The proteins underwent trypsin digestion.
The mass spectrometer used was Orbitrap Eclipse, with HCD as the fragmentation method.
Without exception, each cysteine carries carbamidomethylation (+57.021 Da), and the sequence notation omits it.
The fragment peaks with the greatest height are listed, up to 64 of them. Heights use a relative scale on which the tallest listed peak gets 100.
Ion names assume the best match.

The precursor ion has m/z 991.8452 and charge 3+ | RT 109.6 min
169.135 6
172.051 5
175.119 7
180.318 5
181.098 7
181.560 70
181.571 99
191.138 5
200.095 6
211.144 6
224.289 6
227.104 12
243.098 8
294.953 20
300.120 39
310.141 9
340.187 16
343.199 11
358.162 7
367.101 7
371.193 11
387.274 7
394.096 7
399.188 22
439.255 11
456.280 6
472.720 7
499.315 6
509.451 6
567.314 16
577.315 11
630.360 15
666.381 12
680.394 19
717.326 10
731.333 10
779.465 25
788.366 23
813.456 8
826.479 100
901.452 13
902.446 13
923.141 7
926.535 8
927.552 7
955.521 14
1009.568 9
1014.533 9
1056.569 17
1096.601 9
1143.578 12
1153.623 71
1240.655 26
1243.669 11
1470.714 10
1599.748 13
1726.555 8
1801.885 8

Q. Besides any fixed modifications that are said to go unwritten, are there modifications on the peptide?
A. No modification to report.

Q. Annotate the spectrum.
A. {"y1": 175.12, "y3": 387.27, "y5": 630.36, "y7": 826.48, "y8": 955.52, "y9": 1056.57, "y10": 1153.62, "y10²⁺": 577.32, "y11": 1240.66, "y13": 1470.71, "y14": 1599.75, "b2": 211.14, "b3": 340.19, "b6": 680.39, "b7": 779.47, "b8": 926.54, "b9-H2O": 1009.57, "b10-H2O": 1096.60, "b11-H2O": 1243.67, "PE internal": 227.10, "DSP internal": 300.12, "LED internal": 358.16, "PEIV internal": 439.26, "PEIVQ internal": 567.31, "PEIVQV internal": 666.38}

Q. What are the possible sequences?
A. IPEIVQVFTSFLEDDSPTEPVNELVR 98%

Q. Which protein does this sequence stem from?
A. DNA mismatch repair protein MSH2 (MSH2, P25847), residues 425 to 450.

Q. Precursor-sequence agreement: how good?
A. Compared with the calculated m/z (991.8412), the error amounts to +4.0 ppm.